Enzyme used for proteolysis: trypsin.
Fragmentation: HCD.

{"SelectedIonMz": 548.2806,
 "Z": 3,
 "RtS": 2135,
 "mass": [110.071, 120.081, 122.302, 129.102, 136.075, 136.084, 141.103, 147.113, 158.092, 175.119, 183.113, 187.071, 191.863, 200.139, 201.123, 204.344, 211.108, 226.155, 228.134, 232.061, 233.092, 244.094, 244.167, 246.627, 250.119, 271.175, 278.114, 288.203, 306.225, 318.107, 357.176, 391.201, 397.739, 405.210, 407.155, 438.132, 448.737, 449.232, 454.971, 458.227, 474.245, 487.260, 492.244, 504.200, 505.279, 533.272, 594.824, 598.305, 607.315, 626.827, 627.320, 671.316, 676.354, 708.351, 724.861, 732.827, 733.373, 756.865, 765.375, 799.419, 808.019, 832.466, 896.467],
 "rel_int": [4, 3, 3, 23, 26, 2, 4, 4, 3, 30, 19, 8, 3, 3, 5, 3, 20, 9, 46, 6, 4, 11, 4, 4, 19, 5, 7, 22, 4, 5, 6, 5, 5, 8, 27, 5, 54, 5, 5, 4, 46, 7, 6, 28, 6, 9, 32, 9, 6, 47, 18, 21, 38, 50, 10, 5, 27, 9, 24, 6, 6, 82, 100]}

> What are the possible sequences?
INYGGEIPKSM[+15.9949]YVR 99%

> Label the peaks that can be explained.
136.075 imm(Y)
158.092 y1-NH3
175.119 y1
187.071 int GE
200.139 a2
211.108 b2-NH3
226.155 int PK
228.134 b2
244.094 int GGE
250.119 int NY-CO
278.114 int NY
357.176 int GGEI
391.201 b3
407.155 int YGGE
448.737 y7^2
505.279 y8^2
594.824 y11-CH4SO^2
598.305 y10^2
626.827 y11^2
671.316 y5
676.354 y12-CH4SO^2
708.351 y12^2
733.373 y13-CH4SO^2
756.865 y13-NH3^2
765.375 y13^2
799.419 y6
832.466 y7-CH4SO
896.467 y7